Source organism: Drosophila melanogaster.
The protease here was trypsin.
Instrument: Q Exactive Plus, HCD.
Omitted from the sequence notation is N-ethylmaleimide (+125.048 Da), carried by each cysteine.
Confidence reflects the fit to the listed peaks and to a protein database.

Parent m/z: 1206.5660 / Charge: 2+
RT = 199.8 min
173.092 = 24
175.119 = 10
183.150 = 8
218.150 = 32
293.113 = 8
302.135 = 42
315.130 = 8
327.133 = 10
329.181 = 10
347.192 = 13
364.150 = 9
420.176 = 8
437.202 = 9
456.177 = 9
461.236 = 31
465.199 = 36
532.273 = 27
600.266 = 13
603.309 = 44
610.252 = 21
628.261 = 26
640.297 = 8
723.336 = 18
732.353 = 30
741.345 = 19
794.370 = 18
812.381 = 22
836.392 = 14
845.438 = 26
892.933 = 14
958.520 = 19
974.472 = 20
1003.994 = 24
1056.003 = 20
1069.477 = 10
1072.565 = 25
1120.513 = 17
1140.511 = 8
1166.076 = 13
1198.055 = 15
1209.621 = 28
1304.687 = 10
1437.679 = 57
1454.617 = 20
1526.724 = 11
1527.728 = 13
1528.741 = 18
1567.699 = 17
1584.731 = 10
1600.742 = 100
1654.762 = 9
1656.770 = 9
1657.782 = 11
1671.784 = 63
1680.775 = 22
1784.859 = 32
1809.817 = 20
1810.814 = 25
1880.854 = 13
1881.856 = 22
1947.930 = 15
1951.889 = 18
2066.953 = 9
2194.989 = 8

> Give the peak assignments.
mz,ion
218.150,y2 +AK
347.192,y3 +E
461.236,y4 +N
532.273,y5 +A
603.309,y6 +A
732.353,y7 +E
845.438,y8 +L
958.520,y9 +L
1072.565,y10 +N
1209.621,y11 +H
1437.679,y12 +C
1600.742,y13 +Y
1671.784,y14 +A
836.392,y14++
1784.859,y15 +L
892.933,y15++
1947.930,y16 +Y
974.472,y16++
1056.003,y17++ +Y
1120.513,y18++ +E
173.092,b2 +TA
302.135,b3 +E
465.199,b4 +Y
628.261,b5 +Y
741.345,b6 +L
812.381,b7 +A
1454.617,b11
1567.699,b12 +L
1680.775,b13 +L
1809.817,b14 +E
1880.854,b15 +A
1951.889,b16 +A
2194.989,b18 +NE
329.181,y3-H2O
1654.762,y14-NH3
610.252,b5-H2O
723.336,b6-H2O
794.370,b7-H2O
437.202,a4
600.266,a5
1198.055,precursor-NH3++
293.113,int EY
315.130,int ANE
327.133,int YY
364.150,int AEY
456.177,int EYY
1810.814,b14 isotope
1881.856,b15 isotope

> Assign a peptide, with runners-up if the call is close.
TAEYYLAYCHNLLEAANEAK (0.99)

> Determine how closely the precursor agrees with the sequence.
Calculated m/z: 1206.5625; error: +2.9 ppm.

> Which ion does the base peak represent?
Peak m/z 1600.742 -> y13: the last 13 residues (YCHNLLEAANEAK), charge 1+.

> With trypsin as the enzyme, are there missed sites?
There are none.

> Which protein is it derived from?
Protein slender lobes (sle, Q8INM3), residues 1176 to 1195.